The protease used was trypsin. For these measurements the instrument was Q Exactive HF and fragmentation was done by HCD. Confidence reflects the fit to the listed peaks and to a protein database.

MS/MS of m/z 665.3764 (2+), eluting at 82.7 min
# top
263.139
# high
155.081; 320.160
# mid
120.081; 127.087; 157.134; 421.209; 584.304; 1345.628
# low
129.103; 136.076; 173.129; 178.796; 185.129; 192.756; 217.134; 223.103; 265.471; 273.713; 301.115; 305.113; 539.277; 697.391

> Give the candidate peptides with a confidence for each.
ALDQGVLLVTGPF
Probability correct: 99%

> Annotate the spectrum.
120.081 (imm(F)), 127.087 (int GP-28), 155.081 (int GP), 157.134 (a2), 185.129 (b2), 263.139 (y2), 301.115 (int DQG), 320.160 (y3), 421.209 (y4), 584.304 (b6), 697.391 (b7)

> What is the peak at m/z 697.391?
mz=697.391; ion=b7; description=the first 7 residues (ALDQGVL), charge 1+